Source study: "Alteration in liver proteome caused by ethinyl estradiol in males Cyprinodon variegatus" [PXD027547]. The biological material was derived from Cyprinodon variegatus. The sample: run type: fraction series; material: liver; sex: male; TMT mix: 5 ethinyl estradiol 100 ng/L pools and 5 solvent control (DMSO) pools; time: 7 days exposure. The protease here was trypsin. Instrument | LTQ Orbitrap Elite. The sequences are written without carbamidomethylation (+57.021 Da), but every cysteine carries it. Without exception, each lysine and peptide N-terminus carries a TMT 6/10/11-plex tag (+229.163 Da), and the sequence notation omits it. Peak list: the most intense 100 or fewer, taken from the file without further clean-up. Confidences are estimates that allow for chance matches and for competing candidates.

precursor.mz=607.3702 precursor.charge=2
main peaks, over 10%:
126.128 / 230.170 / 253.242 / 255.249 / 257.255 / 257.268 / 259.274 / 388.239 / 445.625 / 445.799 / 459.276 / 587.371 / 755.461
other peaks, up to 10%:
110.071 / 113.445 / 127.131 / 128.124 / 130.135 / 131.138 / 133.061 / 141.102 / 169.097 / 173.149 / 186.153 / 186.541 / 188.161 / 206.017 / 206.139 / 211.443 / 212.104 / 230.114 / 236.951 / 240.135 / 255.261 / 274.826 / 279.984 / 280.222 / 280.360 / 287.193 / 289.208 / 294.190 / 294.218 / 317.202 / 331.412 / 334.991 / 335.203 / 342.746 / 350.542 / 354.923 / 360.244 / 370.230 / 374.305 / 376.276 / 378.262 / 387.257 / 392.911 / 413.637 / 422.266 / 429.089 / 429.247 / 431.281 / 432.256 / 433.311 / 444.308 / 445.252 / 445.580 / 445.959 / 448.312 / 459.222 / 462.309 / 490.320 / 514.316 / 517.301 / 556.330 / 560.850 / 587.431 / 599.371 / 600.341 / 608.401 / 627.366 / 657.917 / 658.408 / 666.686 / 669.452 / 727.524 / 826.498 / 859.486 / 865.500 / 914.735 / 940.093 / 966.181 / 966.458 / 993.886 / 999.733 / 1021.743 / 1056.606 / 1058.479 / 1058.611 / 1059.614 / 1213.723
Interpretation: SAAPAPNK, 99%
Calculated monoisotopic mass: 1212.7232 Da | Bonds covered: 7 of 7 | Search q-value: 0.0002 | Precursor neutral mass: 1212.726 Da | Residues whose order the peaks leave open: none
Fragment assignments:
  126.128 tag reporter
  127.131 tag reporter
  128.124 tag reporter
  130.135 tag reporter
  131.138 tag reporter
  230.170 intact tag
  240.135 internal AAP
  289.208 a1
  317.202 b1
  360.244 a2
  370.230 b2-H2O
  376.276 y1
  388.239 b2
  431.281 a3
  459.276 b3
  490.320 y2
  556.330 b4
  587.371 y3
  599.371 a5
  627.366 b5
  658.408 y4
  755.461 y5
  826.498 y6
  1213.723 precursor